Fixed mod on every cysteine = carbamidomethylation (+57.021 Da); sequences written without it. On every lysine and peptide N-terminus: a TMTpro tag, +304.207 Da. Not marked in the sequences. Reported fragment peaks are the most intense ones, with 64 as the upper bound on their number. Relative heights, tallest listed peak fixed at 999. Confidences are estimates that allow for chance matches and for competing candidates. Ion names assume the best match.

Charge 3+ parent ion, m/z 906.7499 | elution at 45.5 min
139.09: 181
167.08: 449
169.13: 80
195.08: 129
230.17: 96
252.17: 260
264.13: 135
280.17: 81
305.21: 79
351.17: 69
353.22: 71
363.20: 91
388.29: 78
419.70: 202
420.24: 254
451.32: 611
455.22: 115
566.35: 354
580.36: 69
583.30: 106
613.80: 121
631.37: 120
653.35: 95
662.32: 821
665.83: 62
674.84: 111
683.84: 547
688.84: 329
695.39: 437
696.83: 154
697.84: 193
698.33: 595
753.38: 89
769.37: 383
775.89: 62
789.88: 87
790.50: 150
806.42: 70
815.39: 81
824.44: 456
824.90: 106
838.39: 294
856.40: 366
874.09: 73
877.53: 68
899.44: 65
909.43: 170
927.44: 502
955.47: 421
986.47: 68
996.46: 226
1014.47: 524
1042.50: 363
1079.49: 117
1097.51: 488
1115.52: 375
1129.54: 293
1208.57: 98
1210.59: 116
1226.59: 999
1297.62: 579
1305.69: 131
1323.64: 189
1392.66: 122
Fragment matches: 305.21 -> intact tag | 420.24 -> b1 | 451.32 -> y1 | 566.35 -> y2 | 583.30 -> b2 | 613.80 -> y8^2 | 662.32 -> y9^2 | 695.39 -> y3 | 696.83 -> y10-H2O^2 | 698.33 -> b3 | 753.38 -> y11-H2O^2 | 769.37 -> b4 | 806.42 -> y4-H2O | 824.44 -> y4 | 838.39 -> b5-H3PO4 | 874.09 -> p-H3PO4^3 | 909.43 -> b6-H3PO4 | 955.47 -> y5 | 996.46 -> b7-H3PO4 | 1042.50 -> y6 | 1097.51 -> b8-H3PO4 | 1129.54 -> y7 | 1208.57 -> y8-H2O | 1210.59 -> b9-H3PO4 | 1226.59 -> y8 | 1297.62 -> b10-H3PO4 | 1323.64 -> y9 | 1392.66 -> y10-H2O
First choice: DYN[+0.9840]AS[+79.9663]ASTISPPSSMEEDK, probability 0.90
PTMs: deamidation on N3 and phosphorylation on S5; Elemental formula: C99[13C]14H179N22[15N]4O46PS; Precursor mass error: +0.1 ppm; Intensity explained: 59%; Source protein: Microtubule-associated protein 1B (MAP1B, P46821); Location: 1199-1217; Species: Homo sapiens; Residues whose order the peaks leave open: S5-S10

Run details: The sample was prepared from Homo sapiens. The sample: run type: fraction series; extract: Fe-NTA phosphopeptide enrichment; fraction: 7. Enzymatic digestion was performed using trypsin. Data were collected with HCD fragmentation on Orbitrap Ascend.